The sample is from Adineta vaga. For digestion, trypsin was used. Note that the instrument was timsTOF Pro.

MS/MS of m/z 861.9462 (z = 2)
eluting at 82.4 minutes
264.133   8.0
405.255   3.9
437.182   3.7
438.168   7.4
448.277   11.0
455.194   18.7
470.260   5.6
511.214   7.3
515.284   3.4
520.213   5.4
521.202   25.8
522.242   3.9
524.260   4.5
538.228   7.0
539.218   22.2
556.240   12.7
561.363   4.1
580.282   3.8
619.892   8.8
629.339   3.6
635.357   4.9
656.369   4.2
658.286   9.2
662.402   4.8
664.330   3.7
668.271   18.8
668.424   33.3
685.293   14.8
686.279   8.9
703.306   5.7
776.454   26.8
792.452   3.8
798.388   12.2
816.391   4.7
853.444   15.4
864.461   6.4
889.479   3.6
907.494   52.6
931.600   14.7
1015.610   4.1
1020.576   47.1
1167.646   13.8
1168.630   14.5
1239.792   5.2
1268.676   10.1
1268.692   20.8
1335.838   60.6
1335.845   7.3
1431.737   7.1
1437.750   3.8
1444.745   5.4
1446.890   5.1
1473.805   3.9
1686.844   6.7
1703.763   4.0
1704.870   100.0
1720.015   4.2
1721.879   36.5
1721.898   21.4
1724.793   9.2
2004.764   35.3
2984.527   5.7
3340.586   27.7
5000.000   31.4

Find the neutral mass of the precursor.
A neutral mass of 1721.878 Da follows from (m/z − 1.00728) × 2.

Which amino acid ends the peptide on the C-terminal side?
K, that is, lysine.

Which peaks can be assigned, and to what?
- 448.28: y4
- 561.36: y5
- 662.40: y6
- 776.45: y7
- 907.49: y8
- 1020.58: y9
- 1167.65: y10
- 1268.69: y11
- 1431.74: y12
- 455.19: b3
- 556.24: b4
- 703.31: b5
- 816.39: b6
- 889.48: y8-18
- 437.18: b3-18
- 438.17: b3-17
- 538.23: b4-18
- 539.22: b4-17
- 685.29: b5-18
- 686.28: b5-17
- 798.39: b6-18
- 264.13: a2

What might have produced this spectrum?
QYYTFLMNTLSITK - secure, 99%

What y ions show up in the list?
y4, y5, y6, y7, y8, y9, y10, y11 and y12.

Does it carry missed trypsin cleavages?
Missed sites: 0.

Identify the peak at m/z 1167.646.
Ion y10 is the peak at m/z 1167.646: the last 10 residues (FLMNTLSITK), charge 1+.

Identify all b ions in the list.
b3, b4, b5 and b6.